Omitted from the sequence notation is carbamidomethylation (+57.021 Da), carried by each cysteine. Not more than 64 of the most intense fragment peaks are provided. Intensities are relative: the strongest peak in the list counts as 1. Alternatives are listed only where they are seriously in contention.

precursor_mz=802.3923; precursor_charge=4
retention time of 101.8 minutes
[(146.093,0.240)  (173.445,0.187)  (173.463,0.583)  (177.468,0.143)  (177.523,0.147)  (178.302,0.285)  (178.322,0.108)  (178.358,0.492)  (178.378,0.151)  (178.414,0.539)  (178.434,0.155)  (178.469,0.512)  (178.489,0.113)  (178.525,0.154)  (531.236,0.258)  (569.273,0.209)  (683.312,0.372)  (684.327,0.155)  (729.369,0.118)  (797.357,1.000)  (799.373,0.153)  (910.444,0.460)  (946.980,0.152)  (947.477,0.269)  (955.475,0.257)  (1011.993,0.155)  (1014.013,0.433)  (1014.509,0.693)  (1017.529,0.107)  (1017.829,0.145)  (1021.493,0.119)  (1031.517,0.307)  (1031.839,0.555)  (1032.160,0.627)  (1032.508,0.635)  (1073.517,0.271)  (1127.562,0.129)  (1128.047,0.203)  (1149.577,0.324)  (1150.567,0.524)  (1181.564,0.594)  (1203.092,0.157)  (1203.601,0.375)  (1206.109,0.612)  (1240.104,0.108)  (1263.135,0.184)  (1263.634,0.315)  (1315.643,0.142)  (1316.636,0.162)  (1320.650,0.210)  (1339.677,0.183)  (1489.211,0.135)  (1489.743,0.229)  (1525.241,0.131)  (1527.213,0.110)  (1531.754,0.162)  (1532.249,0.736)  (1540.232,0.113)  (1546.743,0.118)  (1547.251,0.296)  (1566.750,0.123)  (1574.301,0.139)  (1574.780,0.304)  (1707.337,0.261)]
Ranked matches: {"QYPYNNLYLERGGDPTKEPEPVVHYDI": 0.99}
Modified residues: none | Molecular formula: C146H212N36O46 | Backbone bonds with an ion: 13 of 26 | Source protein: NADH dehydrogenase [ubiquinone] 1 beta subcomplex subunit 8, mitochondrial (Ndufb8, Q9D6J5) | Observed mass: 3205.540 Da | Order not fixed by the main ion series: Y2-Y4, L9-E10, R11-K17, E18-P19, E20-P21, H24-Y25
Peaks accounted for: 531.236 is z_4, 729.369 is z_6 +VV, 955.475 is z_8 +EP, 1181.564 is z_10 +EP, 946.980 is z_17++, 1149.577 is z_20++ +YLE, 1206.109 is z_21++ +L, 1263.135 is z_22++ +N, 1531.754 is z_26++, 1021.493 is z_26+++, 146.093 is c_1 +Q, 569.273 is c_4 +YPY, 683.312 is c_5 +N, 797.357 is c_6 +N, 910.444 is c_7 +L, 1073.517 is c_8 +Y, 1315.643 is c_10 +LE, 1014.013 is c_17++, 1240.104 is c_21++, 1489.211 is c_25++, 1546.743 is c_26++ +D, 947.477 is z_17++ isotope, 1014.509 is c_17++ isotope, 1263.634 is z_22++ isotope, 1316.636 is c_10 isotope, 1547.251 is c_26++ isotope

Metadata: In terms of species, the sample is from Mus musculus. Recorded for this sample: run type: fraction series; strain: C57BL/6; material: cerebellum; extract: synaptosome fraction; treatment: DSSO cross-linking; fraction: SCX fraction 17. Proteolytic enzyme: trypsin. Peptides were fragmented with ETD and the spectra were recorded on LTQ Orbitrap Elite.